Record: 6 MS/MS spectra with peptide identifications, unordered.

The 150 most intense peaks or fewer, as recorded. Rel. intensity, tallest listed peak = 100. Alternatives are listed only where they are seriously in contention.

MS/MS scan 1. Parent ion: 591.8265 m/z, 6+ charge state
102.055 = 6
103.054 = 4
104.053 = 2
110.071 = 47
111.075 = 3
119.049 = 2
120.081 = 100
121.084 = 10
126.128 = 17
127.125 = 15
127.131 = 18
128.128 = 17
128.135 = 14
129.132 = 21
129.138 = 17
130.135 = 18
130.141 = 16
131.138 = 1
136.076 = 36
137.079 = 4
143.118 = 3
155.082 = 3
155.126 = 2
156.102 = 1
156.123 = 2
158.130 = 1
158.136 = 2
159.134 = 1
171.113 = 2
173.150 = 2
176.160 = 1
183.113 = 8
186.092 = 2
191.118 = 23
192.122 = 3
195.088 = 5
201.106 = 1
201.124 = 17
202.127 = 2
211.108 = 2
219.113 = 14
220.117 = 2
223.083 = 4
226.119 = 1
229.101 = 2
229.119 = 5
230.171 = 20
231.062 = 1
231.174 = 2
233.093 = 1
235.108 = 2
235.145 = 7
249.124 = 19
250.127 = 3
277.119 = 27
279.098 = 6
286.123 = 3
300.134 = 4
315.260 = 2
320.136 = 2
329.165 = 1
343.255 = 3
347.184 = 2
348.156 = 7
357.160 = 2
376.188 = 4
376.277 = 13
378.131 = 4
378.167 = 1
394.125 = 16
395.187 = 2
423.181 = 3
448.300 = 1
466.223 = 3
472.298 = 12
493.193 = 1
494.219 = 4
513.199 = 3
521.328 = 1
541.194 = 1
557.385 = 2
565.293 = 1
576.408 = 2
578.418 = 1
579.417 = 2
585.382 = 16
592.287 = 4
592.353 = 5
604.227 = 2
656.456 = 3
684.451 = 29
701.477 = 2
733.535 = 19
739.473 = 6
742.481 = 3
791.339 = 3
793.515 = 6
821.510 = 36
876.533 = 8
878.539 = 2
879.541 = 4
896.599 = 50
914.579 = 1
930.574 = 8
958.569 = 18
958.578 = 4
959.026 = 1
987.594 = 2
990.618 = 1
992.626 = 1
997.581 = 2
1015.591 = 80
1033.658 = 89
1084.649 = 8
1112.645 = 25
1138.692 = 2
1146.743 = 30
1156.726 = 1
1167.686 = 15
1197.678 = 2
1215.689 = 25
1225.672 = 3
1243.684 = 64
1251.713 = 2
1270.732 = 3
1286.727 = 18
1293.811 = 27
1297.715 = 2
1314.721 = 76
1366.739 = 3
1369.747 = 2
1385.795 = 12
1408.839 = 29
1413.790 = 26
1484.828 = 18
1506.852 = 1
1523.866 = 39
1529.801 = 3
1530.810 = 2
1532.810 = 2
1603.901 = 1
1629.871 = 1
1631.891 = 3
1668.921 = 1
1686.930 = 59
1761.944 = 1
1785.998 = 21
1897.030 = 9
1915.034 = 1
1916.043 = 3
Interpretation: [TMT6plex]-LELVHHGPMAVAFEVYDDFLHYK[TMT6plex]K[TMT6plex] (confidence 99%)
Mods: a TMT 6/10/11-plex tag on the N-terminus, a TMT 6/10/11-plex tag on K23 and a TMT 6/10/11-plex tag on K24
Cleavages seen: 23 of 23
Protein match: Dipeptidyl peptidase 1 (CTSC, P53634)
Protein positions: 362-385
Order not fixed by the main ion series: none
Labelled peaks:
y1	376.277
y2	733.535
y3	896.599
y4	1033.658
y5	1146.743
y6	1293.811
y7	1408.839
y8	1523.866
y9	1686.930
y10	1785.998
y11	1915.034
b1	343.255
b2	472.298
b3	585.382
b4	684.451
b5	821.510
b6	958.569
b7	1015.591
b8	1112.645
b9	1243.684
b10	1314.721
b11	1413.790
b12	1484.828
b13	1631.891
y8-NH3	1506.852
y9-H2O	1668.921
y11-H2O	1897.030
b7-H2O	997.581
b9-H2O	1225.672
a1	315.260
a3	557.385
a4	656.456
a5	793.515
a6	930.574
a7	987.594
a8	1084.649
a9	1215.689
a10	1286.727
a11	1385.795
a13	1603.901
int. AV-CO	143.118
int. GP	155.082
int. AV	171.113
int. AF-CO	191.118
int. HG	195.088
int. PM-CO	201.106
int. EV-CO	201.124
int. EV-H2O	211.108
int. AF	219.113
int. PM	229.101
int. EV	229.119
int. DD	231.062
int. FE-CO	249.124
int. FE	277.119
int. YD	279.098
int. GPM	286.123
int. AFE	348.156
int. GPMA	357.160
int. FEV	376.188
int. DDF	378.131
int. VYD	378.167
int. YDD	394.125
int. HGPM	423.181
int. VYDD	493.193
int. YK[TMT6plex]	521.328
int. YDDF	541.194
imm(E)	102.055
imm(M)	104.053
imm(H)	110.071
imm(F)	120.081
imm(Y)	136.076
cleaved tag	230.171
tag reporter	126.128
tag reporter	127.125
tag reporter	127.131
tag reporter	128.128
tag reporter	128.135
tag reporter	129.132
tag reporter	129.138
tag reporter	130.135
tag reporter	130.141
tag reporter	131.138
imm(H) isotope	111.075
imm(F) isotope	121.084
imm(Y) isotope	137.079
int. AF-CO isotope	192.122
int. EV-CO isotope	202.127
int. AF isotope	220.117
cleaved tag isotope	231.174
int. FE-CO isotope	250.127
y11 isotope	1916.043

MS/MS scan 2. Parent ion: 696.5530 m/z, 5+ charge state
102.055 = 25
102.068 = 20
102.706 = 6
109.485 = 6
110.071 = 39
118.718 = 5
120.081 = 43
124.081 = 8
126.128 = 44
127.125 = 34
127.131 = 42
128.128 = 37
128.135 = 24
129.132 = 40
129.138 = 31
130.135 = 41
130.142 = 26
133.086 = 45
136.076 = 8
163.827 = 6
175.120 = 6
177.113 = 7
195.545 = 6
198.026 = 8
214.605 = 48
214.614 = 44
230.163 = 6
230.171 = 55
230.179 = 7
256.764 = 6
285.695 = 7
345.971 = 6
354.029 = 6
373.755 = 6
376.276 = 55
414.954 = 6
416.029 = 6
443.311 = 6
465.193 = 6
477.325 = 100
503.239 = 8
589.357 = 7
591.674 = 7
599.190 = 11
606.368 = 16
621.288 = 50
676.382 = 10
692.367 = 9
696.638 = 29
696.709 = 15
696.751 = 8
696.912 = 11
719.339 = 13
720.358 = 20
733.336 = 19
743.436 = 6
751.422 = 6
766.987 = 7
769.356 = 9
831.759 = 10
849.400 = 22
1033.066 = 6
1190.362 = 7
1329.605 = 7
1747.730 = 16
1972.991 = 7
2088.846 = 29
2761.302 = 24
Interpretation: [TMT6plex]-SC[Carbamidomethyl]SGVEFSTSGHAYTDTGK[TMT6plex]ASGNLETK[TMT6plex] (confidence 90%)
Mods: a TMT 6/10/11-plex tag on the N-terminus, carbamidomethylation on C2, a TMT 6/10/11-plex tag on K19 and a TMT 6/10/11-plex tag on K27
Cleavages seen: 7 of 26
Protein match: Non-selective voltage-gated ion channel VDAC3 (VDAC3, Q9Y277)
Protein positions: 35-61
Order not fixed by the main ion series: S1-G4, F7-H12, A13-L24
Labelled peaks:
y1	376.276
y2	477.325
y3	606.368
b4	621.288
b5	720.358
b6	849.400
b12++	733.336
y2-H2O++	230.163
a5	692.367
imm(E)	102.055
imm(H)	110.071
imm(F)	120.081
imm(Y)	136.076
cleaved tag	230.171
tag reporter	126.128
tag reporter	127.125
tag reporter	127.131
tag reporter	128.128
tag reporter	128.135
tag reporter	129.132
tag reporter	129.138
tag reporter	130.135
tag reporter	130.142

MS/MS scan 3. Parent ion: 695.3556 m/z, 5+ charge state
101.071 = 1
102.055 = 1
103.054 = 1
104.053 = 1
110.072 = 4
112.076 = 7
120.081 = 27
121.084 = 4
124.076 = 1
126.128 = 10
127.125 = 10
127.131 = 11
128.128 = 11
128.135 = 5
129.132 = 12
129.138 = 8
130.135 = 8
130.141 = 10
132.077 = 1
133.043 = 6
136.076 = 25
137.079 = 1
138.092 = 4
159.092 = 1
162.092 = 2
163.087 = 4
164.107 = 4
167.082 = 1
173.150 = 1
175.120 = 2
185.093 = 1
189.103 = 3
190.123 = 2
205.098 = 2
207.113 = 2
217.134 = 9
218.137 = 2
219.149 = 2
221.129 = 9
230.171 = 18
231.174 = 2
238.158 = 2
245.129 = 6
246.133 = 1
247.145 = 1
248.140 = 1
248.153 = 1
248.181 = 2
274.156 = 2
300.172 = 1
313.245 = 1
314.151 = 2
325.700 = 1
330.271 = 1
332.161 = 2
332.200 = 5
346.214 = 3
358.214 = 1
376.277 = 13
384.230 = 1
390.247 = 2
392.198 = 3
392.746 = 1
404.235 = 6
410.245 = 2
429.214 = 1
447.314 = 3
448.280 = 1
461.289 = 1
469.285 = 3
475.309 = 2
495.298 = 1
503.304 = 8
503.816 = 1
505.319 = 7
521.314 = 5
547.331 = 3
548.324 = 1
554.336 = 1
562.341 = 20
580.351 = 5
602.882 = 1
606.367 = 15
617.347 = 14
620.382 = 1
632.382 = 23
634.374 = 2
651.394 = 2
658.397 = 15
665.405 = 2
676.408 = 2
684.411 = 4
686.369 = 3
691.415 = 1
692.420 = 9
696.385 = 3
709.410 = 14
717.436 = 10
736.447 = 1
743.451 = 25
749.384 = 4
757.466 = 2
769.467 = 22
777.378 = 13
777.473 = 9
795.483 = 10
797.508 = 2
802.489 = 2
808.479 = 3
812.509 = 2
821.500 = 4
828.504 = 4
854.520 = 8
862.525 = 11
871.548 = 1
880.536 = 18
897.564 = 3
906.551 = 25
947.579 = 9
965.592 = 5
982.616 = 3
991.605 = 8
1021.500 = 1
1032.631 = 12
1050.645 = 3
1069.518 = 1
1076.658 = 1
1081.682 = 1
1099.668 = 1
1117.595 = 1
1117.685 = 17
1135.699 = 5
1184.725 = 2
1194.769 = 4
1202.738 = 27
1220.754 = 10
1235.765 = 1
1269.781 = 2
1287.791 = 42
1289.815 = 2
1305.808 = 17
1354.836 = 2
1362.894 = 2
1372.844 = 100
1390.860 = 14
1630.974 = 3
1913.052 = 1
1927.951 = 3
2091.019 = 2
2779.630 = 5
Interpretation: [TMT6plex]-SSVNC[Carbamidomethyl]PFSSQDMK[TMT6plex]YPSPFFVFGEK[TMT6plex] (confidence 90%)
Mods: a TMT 6/10/11-plex tag on the N-terminus, carbamidomethylation on C5, a TMT 6/10/11-plex tag on K13 and a TMT 6/10/11-plex tag on K24
Cleavages seen: 10 of 23
Protein match: ATP-dependent RNA helicase A (DHX9, Q08211)
Protein positions: 1025-1048
Order not fixed by the main ion series: S1-S2, P6-F7, S8-F19
Labelled peaks:
y1	376.277
y2	505.319
y3	562.341
y4	709.410
y5	808.479
b2	404.235
b3	503.304
b4	617.347
b5	777.378
b7	1021.500
a3	475.309
a5	749.384
imm(Q)	101.071
imm(E)	102.055
imm(M)	104.053
imm(F)	120.081
imm(C(cam))	133.043
imm(Y)	136.076
cleaved tag	230.171
tag reporter	126.128
tag reporter	127.125
tag reporter	127.131
tag reporter	128.128
tag reporter	128.135
tag reporter	129.132
tag reporter	129.138
tag reporter	130.135
tag reporter	130.141
imm(F) isotope	121.084
imm(Y) isotope	137.079
cleaved tag isotope	231.174

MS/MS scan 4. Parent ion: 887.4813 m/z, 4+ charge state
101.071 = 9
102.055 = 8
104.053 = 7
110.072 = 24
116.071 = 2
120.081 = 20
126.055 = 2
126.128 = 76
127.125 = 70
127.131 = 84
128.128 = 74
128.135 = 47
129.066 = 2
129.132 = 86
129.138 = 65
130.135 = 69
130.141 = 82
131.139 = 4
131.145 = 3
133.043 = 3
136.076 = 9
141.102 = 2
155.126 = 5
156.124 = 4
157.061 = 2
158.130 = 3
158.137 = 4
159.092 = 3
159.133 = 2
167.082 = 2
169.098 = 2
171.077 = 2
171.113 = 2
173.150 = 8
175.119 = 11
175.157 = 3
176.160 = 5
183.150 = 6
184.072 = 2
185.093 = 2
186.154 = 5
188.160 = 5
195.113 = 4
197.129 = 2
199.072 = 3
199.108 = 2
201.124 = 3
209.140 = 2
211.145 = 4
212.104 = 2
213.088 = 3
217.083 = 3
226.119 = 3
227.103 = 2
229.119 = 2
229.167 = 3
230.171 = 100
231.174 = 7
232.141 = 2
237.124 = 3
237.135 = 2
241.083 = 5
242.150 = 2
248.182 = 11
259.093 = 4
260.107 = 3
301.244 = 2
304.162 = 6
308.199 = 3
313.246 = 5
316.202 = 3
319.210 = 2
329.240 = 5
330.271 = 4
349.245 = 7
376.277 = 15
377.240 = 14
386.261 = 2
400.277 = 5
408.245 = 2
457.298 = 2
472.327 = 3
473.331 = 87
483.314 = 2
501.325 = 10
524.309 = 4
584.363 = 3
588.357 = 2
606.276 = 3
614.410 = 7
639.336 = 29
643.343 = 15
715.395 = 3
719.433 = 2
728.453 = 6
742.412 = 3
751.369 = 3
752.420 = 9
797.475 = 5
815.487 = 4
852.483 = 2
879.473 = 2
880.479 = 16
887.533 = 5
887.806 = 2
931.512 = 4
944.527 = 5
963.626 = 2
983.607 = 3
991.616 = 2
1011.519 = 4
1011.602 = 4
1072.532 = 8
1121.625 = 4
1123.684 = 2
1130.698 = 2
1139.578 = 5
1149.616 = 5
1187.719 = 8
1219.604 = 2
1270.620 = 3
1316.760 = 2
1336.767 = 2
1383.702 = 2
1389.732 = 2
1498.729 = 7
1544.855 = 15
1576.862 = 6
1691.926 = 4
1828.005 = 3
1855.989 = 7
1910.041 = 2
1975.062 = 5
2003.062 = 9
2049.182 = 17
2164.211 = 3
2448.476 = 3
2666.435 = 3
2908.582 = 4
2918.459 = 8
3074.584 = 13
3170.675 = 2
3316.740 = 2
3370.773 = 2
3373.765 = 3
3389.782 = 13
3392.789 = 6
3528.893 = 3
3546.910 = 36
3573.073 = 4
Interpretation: [TMT6plex]-FFDLQMQMLDK[TMT6plex]FPMEGGQK[TMT6plex]DPK[TMT6plex] (confidence 99%)
Mods: a TMT 6/10/11-plex tag on the N-terminus, a TMT 6/10/11-plex tag on K11, a TMT 6/10/11-plex tag on K19 and a TMT 6/10/11-plex tag on K22
Cleavages seen: 18 of 21
Protein match: SH3 and PX domain-containing protein 2B (SH3PXD2B, A1X283)
Protein positions: 48-69
Order not fixed by the main ion series: P13-M14, G17-K19
Labelled peaks:
y1	376.277
y2	473.331
y3	588.357
y6	1130.698
y7	1187.719
y8	1316.760
y10	1544.855
y11	1691.926
y12	2049.182
y13	2164.211
y19	2908.582
y21	3170.675
b1	377.240
b2	524.309
b3	639.336
b4	752.420
b5	880.479
b6	1011.519
b7	1139.578
b8	1270.620
b9	1383.702
b10	1498.729
b11	1855.989
b12	2003.062
b20	3074.584
y9-H2O++	715.395
y18-NH3++	1389.732
a1	349.245
a5	852.483
a11	1828.005
a12	1975.062
precursor	3546.910
imm(Q)	101.071
imm(E)	102.055
imm(M)	104.053
imm(F)	120.081
cleaved tag	230.171
tag reporter	126.128
tag reporter	127.125
tag reporter	127.131
tag reporter	128.128
tag reporter	128.135
tag reporter	129.132
tag reporter	129.138
tag reporter	130.135
tag reporter	130.141
tag reporter	131.139
tag reporter	131.145
cleaved tag isotope	231.174

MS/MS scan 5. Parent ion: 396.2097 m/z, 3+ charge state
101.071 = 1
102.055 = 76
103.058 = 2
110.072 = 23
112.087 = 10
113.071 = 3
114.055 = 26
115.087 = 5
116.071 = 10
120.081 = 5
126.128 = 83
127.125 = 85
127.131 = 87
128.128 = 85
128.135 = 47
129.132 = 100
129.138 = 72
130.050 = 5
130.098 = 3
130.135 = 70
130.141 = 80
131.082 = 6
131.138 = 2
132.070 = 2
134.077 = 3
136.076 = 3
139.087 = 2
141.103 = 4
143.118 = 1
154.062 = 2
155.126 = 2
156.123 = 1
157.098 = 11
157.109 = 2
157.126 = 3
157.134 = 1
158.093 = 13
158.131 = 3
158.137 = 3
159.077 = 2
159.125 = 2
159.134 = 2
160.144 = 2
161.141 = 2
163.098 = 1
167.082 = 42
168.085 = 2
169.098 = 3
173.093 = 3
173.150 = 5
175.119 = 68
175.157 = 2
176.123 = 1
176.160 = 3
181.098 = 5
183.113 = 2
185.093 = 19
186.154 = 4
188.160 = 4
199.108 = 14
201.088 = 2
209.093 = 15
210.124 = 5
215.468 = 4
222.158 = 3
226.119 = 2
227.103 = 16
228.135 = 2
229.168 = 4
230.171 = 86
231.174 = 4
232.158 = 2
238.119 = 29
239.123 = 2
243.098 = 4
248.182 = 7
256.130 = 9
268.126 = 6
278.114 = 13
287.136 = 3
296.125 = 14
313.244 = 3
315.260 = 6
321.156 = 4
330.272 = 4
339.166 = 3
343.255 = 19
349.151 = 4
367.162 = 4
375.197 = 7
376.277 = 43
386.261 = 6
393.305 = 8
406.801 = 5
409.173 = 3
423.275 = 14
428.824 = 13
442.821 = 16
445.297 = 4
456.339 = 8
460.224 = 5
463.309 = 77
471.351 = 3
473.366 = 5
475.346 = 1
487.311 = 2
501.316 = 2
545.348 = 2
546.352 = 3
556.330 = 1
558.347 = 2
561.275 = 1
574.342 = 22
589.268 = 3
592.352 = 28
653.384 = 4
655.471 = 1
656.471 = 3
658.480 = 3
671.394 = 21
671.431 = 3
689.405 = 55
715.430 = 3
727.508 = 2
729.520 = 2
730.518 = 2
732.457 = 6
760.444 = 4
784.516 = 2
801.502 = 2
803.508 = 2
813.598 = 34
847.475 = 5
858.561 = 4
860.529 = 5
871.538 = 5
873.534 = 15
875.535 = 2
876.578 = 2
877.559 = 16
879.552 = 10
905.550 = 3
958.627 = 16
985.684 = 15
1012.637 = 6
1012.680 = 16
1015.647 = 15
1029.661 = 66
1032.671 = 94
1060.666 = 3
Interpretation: [Acetyl]-AEPSAPESK[TMT6plex] (confidence 99%)
Mods: acetylation on the N-terminus and a TMT 6/10/11-plex tag on K9
Cleavages seen: 8 of 8
Protein match: Dolichyl-diphosphooligosaccharide--protein glycosyltransferase subunit STT3B (STT3B, Q8TCJ2)
Protein positions: 2-10
Order not fixed by the main ion series: none
Labelled peaks:
y1	376.277
y2	463.309
y2++	232.158
y3	592.352
y4	689.405
y5	760.444
y6	847.475
b1	114.055
b2	243.098
y2-H2O	445.297
y3-H2O	574.342
y4-H2O	671.394
b4-H2O	409.173
int. PSA-H2O	238.119
int. PSA	256.130
imm(E)	102.055
cleaved tag	230.171
tag reporter	126.128
tag reporter	127.125
tag reporter	127.131
tag reporter	128.128
tag reporter	128.135
tag reporter	129.132
tag reporter	129.138
tag reporter	130.135
tag reporter	130.141
tag reporter	131.138
imm(E) isotope	103.058
cleaved tag isotope	231.174
int. PSA-H2O isotope	239.123

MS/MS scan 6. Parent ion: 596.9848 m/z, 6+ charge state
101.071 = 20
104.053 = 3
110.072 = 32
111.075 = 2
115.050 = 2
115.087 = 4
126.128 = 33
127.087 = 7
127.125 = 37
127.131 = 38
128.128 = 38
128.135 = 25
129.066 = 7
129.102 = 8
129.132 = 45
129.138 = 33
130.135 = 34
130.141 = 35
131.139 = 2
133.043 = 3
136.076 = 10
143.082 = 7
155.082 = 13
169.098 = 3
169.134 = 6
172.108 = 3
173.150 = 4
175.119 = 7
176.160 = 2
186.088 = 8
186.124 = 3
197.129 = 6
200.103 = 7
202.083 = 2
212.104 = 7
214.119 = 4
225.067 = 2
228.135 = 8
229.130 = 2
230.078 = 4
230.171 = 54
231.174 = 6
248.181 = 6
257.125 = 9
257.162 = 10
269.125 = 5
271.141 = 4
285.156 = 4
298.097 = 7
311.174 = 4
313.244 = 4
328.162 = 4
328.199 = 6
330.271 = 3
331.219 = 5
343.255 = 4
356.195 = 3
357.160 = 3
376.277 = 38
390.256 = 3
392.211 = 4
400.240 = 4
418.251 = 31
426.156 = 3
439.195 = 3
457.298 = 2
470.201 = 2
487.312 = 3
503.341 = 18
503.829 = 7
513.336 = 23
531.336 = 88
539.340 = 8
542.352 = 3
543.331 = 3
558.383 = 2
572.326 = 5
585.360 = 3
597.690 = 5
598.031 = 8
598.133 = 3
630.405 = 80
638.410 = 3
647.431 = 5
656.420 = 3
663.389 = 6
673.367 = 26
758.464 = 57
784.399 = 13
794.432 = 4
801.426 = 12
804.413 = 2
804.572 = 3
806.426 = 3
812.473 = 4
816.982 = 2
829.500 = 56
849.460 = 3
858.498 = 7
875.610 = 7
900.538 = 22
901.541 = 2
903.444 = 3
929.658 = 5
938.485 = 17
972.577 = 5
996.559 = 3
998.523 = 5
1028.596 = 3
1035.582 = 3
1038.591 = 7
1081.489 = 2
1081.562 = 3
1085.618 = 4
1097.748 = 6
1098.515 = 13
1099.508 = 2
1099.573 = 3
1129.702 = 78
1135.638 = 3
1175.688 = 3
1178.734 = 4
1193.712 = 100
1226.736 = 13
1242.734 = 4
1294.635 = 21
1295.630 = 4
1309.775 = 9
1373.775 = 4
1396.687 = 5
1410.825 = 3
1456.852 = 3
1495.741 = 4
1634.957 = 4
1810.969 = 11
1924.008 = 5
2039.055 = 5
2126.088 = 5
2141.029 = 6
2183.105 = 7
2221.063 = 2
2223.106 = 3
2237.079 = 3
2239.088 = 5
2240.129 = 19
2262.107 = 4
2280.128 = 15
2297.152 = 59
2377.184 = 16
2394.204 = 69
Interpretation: [TMT6plex]-TSIVQAAAGGVPGGGSNNGK[TMT6plex]TPVC[Carbamidomethyl]HQC[Carbamidomethyl]HK[TMT6plex] (confidence 99%)
Mods: a TMT 6/10/11-plex tag on the N-terminus, a TMT 6/10/11-plex tag on K20, carbamidomethylation on C24, carbamidomethylation on C27 and a TMT 6/10/11-plex tag on K29
Cleavages seen: 17 of 28
Protein match: PDZ and LIM domain protein 7 (PDLIM7, Q9NR12)
Protein positions: 259-287
Order not fixed by the main ion series: A8-G9, V11-N17, N18-T21, P22-V23
Labelled peaks:
y1	376.277
y2	513.336
y3	673.367
y4	801.426
y5	938.485
y6	1098.515
y8	1294.635
y12	1924.008
b1	331.219
b2	418.251
b3	531.336
b4	630.405
b5	758.464
b6	829.500
b7	900.538
b9	1028.596
b10	1085.618
y4-NH3	784.399
y6-NH3	1081.489
b2-H2O	400.240
b6-NH3	812.473
a2	390.256
a3	503.341
int. GG	115.050
int. AA-CO	115.087
int. PG-CO	127.087
int. AG	129.066
int. AA	143.082
int. PG	155.082
int. VP-CO	169.134
int. QA-CO	172.108
int. AGG	186.088
int. VP	197.129
int. QA	200.103
int. SN	202.083
int. PGG	212.104
int. AAA	214.119
int. VQ	228.135
int. AAGG	257.125
int. PGGG	269.125
int. QAA	271.141
int. AGGV	285.156
int. C[Carbamidomethyl]H	298.097
int. GGVP	311.174
int. PVC[Carbamidomethyl]	357.160
int. C[Carbamidomethyl]HQ	426.156
int. PGGGSN	470.201
imm(Q)	101.071
imm(H)	110.072
imm(C(cam))	133.043
cleaved tag	230.171
tag reporter	126.128
tag reporter	127.125
tag reporter	127.131
tag reporter	128.128
tag reporter	128.135
tag reporter	129.132
tag reporter	129.138
tag reporter	130.135
tag reporter	130.141
tag reporter	131.139
imm(H) isotope	111.075
cleaved tag isotope	231.174
b7 isotope	901.541
y8 isotope	1295.630

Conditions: The sample was obtained from Homo sapiens. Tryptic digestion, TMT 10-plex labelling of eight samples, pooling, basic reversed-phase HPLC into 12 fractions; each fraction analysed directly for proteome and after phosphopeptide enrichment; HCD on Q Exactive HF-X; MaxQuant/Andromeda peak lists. The protein sample was treated with trypsin for digestion. MS instrument: Q Exactive HF-X. Peaks come from MaxQuant's processed lists, in which most multiply charged fragments are given as 1+.